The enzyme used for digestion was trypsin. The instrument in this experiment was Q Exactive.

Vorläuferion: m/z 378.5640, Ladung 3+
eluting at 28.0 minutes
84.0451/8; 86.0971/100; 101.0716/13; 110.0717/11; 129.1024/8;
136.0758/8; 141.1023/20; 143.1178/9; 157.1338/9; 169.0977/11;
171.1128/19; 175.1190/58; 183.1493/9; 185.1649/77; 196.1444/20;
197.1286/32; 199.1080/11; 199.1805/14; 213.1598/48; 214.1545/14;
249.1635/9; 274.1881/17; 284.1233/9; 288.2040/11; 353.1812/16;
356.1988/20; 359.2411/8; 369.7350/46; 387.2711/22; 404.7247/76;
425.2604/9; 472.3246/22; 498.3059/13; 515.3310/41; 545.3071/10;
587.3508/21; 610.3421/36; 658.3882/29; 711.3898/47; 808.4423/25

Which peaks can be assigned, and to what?
y1 at 175.1190 | y2 at 288.2040 | y3 at 425.2604 | y5 at 610.3421 | y6 at 711.3898 | y6++ at 356.1988 | y7 at 808.4423 | y7++ at 404.7247 | b2 at 213.1598 | a2 at 185.1649 | internal-PT-CO at 171.1128 | internal-PT at 199.1080 | Q-NH3 immonium at 84.0451 | L/I immonium at 86.0971 | Q immonium at 101.0716 | H immonium at 110.0717

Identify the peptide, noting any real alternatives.
VLIPTGQHIR - 99%

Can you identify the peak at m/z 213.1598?
mz=213.1598; ion=b2; description=the first 2 residues (VL), charge 1+